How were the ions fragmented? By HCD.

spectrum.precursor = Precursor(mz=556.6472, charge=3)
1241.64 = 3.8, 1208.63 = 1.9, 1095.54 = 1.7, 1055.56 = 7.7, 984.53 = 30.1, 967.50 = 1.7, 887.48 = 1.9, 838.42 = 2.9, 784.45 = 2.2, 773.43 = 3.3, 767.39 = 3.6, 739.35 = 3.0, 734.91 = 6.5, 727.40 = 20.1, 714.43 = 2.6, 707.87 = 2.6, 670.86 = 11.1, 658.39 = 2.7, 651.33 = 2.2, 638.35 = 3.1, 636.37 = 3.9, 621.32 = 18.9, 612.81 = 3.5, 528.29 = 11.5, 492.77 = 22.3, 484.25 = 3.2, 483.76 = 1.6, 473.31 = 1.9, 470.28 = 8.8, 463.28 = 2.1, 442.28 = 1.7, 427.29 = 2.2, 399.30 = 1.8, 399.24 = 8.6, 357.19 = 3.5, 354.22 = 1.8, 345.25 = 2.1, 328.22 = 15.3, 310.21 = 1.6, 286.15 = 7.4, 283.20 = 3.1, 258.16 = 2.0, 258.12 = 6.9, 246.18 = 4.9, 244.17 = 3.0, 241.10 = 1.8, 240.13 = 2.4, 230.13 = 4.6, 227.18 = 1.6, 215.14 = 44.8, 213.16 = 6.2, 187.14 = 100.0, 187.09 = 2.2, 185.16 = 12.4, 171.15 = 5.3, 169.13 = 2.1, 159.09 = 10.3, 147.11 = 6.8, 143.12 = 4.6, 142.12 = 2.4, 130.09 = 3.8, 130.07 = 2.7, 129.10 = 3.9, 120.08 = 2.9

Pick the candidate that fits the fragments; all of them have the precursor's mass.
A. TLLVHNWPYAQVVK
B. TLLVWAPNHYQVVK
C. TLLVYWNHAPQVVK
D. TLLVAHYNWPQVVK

Option B, TLLVWAPNHYQVVK. Matched b and y ions: 11 for A, 18 for B, 11 for C and 11 for D.

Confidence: confident
Fragment assignments: a2 = 187.14 | b2 = 215.14 | y8 = 984.53 | y8²⁺ = 492.77 | y12²⁺ = 727.40 | y10²⁺ = 621.32 | b3 = 328.22 | int(LV-CO) = 185.16 | y9²⁺ = 528.29 | y11²⁺ = 670.86 | Imm-W = 159.09 | int(LVWA) = 470.28 | int(LVW) = 399.24 | y9 = 1055.56 | int(VW) = 286.15 | int(WA) = 258.12 | y1 = 147.11 | int(LV) = 213.16 | y2 = 246.18 | int(WA-CO) = 230.13 | y5 = 636.37 | y1-H2O = 129.10 | y1-NH3 = 130.09 | y10 = 1241.64 | y10-NH3²⁺ = 612.81 | int(VWA) = 357.19 | y6 = 773.43 | y8-NH3²⁺ = 484.25 | int(PNHYQV) = 739.35 | b4 = 427.29 | y3 = 345.25 | int(VW-CO) = 258.16 | y4 = 473.31 | y7 = 887.48 | a4 = 399.30 | y8-NH3 = 967.50 | int(LL) = 227.18 | b3-H2O = 310.21